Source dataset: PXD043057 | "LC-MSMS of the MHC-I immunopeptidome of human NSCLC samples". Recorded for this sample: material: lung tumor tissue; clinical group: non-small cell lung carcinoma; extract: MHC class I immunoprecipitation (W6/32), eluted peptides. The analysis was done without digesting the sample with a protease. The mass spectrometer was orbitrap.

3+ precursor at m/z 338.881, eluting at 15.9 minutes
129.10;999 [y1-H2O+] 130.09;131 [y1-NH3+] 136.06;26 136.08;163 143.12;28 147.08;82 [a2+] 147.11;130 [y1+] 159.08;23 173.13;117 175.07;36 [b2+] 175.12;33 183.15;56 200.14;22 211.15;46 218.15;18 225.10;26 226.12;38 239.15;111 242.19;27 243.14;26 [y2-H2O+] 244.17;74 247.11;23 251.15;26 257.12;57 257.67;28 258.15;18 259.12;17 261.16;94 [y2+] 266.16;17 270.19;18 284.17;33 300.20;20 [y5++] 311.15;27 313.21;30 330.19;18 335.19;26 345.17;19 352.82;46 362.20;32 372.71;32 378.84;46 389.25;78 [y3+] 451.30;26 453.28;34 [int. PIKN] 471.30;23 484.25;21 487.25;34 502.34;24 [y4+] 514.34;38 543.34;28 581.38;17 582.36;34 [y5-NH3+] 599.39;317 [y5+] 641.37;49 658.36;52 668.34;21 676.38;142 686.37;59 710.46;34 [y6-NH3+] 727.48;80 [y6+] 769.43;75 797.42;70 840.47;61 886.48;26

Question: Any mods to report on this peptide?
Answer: None.

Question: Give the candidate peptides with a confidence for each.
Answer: {"SSLKPIKNK": 0.99}

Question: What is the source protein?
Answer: Nipped-B-like protein (NIPBL, Q6KC79), residues 1026 to 1034.

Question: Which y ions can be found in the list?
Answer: y1, y2, y3, y4, y5 and y6.

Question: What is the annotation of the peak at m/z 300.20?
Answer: What appears at m/z 300.20 is y5++, namely the last 5 residues (PIKNK), charge 2+.

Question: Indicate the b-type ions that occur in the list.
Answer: b2.